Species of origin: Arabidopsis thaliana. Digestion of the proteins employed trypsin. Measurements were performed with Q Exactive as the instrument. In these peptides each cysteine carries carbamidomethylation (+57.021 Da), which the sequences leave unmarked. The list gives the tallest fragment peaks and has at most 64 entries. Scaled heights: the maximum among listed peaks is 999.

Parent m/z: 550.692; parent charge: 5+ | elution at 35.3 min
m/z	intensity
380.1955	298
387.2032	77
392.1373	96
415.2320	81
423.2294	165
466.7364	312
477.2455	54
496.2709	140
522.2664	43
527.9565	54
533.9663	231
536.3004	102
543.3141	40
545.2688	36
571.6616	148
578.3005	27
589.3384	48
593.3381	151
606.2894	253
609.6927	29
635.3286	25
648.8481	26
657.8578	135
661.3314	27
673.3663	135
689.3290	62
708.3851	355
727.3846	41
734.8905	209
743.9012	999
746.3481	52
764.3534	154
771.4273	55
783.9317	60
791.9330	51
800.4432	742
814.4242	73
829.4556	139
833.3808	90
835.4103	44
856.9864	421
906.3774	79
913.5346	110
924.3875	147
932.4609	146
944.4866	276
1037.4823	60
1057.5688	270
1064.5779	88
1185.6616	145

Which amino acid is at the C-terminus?
K, lysine.

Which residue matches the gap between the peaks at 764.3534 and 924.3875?
Observed 160.0341, residue mass 160.0306, matched to cysteine (C) with carbamidomethylation.

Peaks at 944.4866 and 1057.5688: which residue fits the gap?
Gap 113.0822: leucine or isoleucine (L/I), residue mass 113.0841.

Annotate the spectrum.
423.2294 = y3 | 536.3004 = y4 | 673.3663 = y5 | 829.4556 = y7 | 415.2320 = y7(2+) | 944.4866 = y8 | 1057.5688 = y9 | 1185.6616 = y10 | 593.3381 = y10(2+) | 657.8578 = y11(2+) | 708.3851 = y12(2+) | 743.9012 = y13(2+) | 496.2709 = y13(3+) | 800.4432 = y14(2+) | 533.9663 = y14(3+) | 856.9864 = y15(2+) | 571.6616 = y15(3+) | 913.5346 = y16(2+) | 380.1955 = b3 | 477.2455 = b4 | 606.2894 = b5 | 764.3534 = b7 | 924.3875 = b8 | 1037.4823 = b9 | 648.8481 = y11-H2O(2+) | 734.8905 = y13-H2O(2+) | 791.9330 = y14-NH3(2+) | 689.3290 = b6-H2O | 746.3481 = b7-H2O | 906.3774 = b8-H2O

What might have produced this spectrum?
IHEPETGCLLIATEKLDGVHIFEK
Reliability: 99%
Lower-ranked matches: none

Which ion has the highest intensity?
The ion observed at m/z 743.9012 is y13(2+). It represents the last 13 residues (ATEKLDGVHIFEK), charge 2+.